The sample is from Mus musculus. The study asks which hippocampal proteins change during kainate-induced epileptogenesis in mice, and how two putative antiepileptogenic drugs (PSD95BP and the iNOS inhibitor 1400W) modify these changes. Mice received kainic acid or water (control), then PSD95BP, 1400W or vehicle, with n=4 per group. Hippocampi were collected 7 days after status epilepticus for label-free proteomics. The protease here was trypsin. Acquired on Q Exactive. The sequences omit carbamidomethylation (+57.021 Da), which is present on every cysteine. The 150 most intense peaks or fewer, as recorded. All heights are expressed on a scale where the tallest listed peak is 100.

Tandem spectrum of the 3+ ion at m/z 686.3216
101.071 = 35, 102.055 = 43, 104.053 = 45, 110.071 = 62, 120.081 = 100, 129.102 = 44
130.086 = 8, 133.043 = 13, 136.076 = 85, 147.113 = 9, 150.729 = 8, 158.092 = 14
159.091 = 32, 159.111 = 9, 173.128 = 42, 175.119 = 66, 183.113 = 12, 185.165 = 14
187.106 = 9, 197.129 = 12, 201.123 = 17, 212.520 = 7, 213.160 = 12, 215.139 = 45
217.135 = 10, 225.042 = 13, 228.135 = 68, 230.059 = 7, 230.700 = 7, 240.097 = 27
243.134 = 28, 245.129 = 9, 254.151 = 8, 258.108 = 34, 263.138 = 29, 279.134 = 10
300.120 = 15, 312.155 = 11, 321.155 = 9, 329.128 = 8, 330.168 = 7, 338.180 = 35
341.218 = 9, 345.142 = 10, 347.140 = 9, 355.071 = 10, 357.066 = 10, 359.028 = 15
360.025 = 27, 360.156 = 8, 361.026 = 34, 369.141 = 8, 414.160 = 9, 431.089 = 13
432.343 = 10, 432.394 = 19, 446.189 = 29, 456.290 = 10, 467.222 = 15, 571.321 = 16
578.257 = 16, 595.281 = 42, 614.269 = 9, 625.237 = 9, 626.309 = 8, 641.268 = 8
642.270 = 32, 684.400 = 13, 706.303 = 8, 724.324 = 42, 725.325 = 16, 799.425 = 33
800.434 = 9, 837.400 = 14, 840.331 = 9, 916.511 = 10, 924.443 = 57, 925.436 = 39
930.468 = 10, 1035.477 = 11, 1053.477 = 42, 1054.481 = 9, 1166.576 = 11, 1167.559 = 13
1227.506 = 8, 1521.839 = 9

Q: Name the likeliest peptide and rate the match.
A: {"TSEQVCSVLESLEQEYR": 0.99}

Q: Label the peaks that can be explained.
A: 175.119 is y1, 338.180 is y2, 467.222 is y3, 595.281 is y4, 724.324 is y5, 837.400 is y6, 924.443 is y7, 1053.477 is y8, 1166.576 is y9, 446.189 is b4, 158.092 is y1-NH3, 321.155 is y2-NH3, 578.257 is y4-NH3, 706.303 is y5-H2O, 1035.477 is y8-H2O, 300.120 is b3-H2O, 329.128 is VCS-H2O internal, 345.142 is SEQ internal, 347.140 is VCS internal, 101.071 is imm(Q), 102.055 is imm(E), 133.043 is imm(C(cam)), 136.076 is imm(Y), 725.325 is y5 M+1, 1054.481 is y8 M+1